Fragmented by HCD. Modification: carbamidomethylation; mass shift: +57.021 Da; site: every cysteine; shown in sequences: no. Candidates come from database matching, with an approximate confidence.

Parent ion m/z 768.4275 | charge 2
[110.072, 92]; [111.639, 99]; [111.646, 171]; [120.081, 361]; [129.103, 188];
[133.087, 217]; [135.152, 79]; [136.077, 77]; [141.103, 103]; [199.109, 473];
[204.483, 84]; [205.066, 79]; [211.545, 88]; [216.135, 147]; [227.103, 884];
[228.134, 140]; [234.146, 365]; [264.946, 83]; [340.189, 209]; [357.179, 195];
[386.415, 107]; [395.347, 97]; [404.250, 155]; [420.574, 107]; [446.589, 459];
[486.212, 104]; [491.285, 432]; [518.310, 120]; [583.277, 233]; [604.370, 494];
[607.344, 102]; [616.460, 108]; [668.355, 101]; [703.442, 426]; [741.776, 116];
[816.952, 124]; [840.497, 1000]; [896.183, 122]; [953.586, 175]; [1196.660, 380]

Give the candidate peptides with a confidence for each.
* PELNEIHVLSGLSK (99%)

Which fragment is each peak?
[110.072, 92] [H immonium]; [111.639, 99] [?]; [111.646, 171] [?]; [120.081, 361] [?]; [129.103, 188] [y1-H2O];
[133.087, 217] [?]; [135.152, 79] [?]; [136.077, 77] [?]; [141.103, 103] [?]; [199.109, 473] [a2];
[204.483, 84] [?]; [205.066, 79] [?]; [211.545, 88] [?]; [216.135, 147] [y2-H2O]; [227.103, 884] [b2];
[228.134, 140] [internal-LN]; [234.146, 365] [y2]; [264.946, 83] [?]; [340.189, 209] [b3]; [357.179, 195] [internal-ELN];
[386.415, 107] [?]; [395.347, 97] [?]; [404.250, 155] [y4]; [420.574, 107] [?]; [446.589, 459] [?];
[486.212, 104] [?]; [491.285, 432] [y5]; [518.310, 120] [?]; [583.277, 233] [b5]; [604.370, 494] [y6];
[607.344, 102] [?]; [616.460, 108] [?]; [668.355, 101] [?]; [703.442, 426] [y7]; [741.776, 116] [?];
[816.952, 124] [?]; [840.497, 1000] [y8]; [896.183, 122] [?]; [953.586, 175] [y9]; [1196.660, 380] [y11]

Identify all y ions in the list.
y2, y4, y5, y6, y7, y8, y9 and y11.